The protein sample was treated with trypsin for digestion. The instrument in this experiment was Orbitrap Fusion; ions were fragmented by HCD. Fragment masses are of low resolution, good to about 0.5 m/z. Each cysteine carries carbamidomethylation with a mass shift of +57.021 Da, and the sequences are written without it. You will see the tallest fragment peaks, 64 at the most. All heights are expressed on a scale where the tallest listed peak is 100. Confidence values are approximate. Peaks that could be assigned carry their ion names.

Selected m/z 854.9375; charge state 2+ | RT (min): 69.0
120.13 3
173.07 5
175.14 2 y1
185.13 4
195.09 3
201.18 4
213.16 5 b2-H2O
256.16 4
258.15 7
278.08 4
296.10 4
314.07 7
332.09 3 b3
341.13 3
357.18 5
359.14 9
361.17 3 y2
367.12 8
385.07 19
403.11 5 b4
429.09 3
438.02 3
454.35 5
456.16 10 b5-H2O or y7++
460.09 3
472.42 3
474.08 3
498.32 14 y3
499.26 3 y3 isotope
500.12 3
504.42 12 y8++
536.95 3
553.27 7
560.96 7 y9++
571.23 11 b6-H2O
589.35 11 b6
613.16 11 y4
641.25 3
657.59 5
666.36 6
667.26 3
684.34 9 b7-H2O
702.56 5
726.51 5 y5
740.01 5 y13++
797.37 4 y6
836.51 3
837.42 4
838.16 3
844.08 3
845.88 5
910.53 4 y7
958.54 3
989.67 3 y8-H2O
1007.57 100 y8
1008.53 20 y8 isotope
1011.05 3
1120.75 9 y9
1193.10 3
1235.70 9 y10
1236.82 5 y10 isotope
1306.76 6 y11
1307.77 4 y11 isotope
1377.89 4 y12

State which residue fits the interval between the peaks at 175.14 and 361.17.
The observed gap, 186.03, agrees with the residue mass of tryptophan (W), 186.08.

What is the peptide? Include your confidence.
#1 ETTAADIPLAIDHWR: 99%

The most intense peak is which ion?
The signal at m/z 1007.57 is annotated y8: the last 8 residues (PLAIDHWR), charge 1+.